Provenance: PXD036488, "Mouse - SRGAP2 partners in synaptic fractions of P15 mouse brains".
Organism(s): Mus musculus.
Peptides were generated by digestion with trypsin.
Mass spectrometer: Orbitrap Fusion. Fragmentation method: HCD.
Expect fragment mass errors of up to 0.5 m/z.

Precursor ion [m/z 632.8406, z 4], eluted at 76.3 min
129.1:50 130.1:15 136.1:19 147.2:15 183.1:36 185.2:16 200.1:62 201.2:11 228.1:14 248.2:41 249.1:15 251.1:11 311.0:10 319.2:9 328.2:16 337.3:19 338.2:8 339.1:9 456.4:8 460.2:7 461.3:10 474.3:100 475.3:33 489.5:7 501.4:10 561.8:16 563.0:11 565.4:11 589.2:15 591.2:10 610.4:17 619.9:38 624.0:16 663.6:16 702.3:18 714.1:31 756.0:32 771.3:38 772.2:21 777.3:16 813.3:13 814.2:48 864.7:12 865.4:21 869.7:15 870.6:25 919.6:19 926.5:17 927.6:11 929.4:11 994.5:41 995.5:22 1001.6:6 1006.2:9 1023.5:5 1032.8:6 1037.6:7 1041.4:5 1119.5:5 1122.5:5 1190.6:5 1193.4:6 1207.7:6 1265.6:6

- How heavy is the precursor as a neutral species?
  The calculation (m/z − 1.00728) × 4 returns 2527.333 Da.

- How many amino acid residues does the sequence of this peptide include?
  The peptide has 22 residues.

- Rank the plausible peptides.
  {"AQQVIHIIDFGLAKEYIDPETK": 0.99}

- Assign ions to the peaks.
  y1-H2O at 129.1; imm. Y at 136.1; y1 at 147.2; b2-NH3 at 183.1; b2 at 200.1; y2 at 248.2; b3 at 328.2; y4 at 474.3; y4 isotope at 475.3; y9^2 at 561.8; y5 at 589.2; y6 at 702.3; y13^2 at 756.0; y20^3 at 777.3; y14^2 at 813.3; y7 at 865.4; y16^2 at 926.5; y8 at 994.5; y8 isotope at 995.5; b9-NH3 at 1001.6; y9 at 1122.5

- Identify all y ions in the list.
  y1, y2, y4, y5, y6, y7, y8, y9, y13, y14, y16 and y20.

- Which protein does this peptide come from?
  Casein kinase I isoform gamma-3 (Csnk1g3, Q8C4X2), residues 177 to 198.

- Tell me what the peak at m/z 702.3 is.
  m/z 702.3 is labelled y6, which refers to the last 6 residues (IDPETK), charge 1+.

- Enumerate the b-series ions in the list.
  b2 and b3.